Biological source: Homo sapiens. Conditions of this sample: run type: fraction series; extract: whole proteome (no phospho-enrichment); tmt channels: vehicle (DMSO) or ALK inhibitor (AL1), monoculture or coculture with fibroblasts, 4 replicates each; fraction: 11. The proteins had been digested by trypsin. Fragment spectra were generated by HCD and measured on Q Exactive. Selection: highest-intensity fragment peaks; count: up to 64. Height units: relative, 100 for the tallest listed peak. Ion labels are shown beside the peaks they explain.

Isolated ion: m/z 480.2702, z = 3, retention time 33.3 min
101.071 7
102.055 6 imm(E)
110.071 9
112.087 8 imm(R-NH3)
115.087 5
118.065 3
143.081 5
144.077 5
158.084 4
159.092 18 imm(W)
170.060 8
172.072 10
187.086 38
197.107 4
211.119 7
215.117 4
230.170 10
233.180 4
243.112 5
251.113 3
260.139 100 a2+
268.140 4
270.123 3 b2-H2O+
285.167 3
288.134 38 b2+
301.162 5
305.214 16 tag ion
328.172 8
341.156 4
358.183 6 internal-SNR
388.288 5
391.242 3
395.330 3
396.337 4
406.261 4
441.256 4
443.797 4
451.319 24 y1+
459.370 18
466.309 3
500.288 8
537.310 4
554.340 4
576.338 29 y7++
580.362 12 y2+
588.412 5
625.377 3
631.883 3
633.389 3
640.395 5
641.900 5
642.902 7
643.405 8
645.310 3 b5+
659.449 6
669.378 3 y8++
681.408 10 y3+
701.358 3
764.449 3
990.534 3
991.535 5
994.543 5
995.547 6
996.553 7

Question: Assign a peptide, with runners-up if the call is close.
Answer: {"TWSNRITEK(+304.21)": "99%"}

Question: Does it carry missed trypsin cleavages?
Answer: 1, namely after R5.